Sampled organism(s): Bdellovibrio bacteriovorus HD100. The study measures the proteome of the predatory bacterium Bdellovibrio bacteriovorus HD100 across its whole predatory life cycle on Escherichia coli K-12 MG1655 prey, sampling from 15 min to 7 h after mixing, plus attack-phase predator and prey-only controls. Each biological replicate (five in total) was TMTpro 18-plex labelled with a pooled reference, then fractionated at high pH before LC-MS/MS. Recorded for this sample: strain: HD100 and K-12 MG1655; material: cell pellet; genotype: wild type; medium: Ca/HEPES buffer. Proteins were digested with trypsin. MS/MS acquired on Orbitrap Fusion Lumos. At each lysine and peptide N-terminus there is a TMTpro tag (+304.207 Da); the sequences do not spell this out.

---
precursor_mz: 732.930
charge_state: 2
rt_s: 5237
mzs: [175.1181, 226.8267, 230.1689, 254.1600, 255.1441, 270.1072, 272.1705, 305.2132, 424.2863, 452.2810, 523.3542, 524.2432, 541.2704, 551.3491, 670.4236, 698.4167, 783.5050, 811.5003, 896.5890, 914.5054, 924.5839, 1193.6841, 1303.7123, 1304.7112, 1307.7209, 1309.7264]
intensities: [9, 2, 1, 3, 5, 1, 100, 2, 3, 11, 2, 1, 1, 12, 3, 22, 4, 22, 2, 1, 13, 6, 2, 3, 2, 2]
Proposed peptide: FVFIIPGDPR
Estimated confidence: 0.99
Calculated mass: 1463.8461 Da | Intensity explained: 94% | From protein: ABC transporter substrate binding protein (Bd3413, Q6MHX1) | Protein positions: 112-121 | Organism: Bdellovibrio bacteriovorus | Observed mass: 1463.845 Da
Peaks accounted for: 175.1181 y1 | 272.1705 y2 | 541.2704 y5 | 914.5054 y8 | 452.2810 b1 | 551.3491 b2 | 698.4167 b3 | 811.5003 b4 | 924.5839 b5 | 1193.6841 b8 | 254.1600 y2-H2O | 255.1441 y2-NH3 | 524.2432 y5-NH3 | 424.2863 a1 | 523.3542 a2 | 670.4236 a3 | 783.5050 a4 | 896.5890 a5 | 270.1072 internal-PGD | 305.2132 whole tag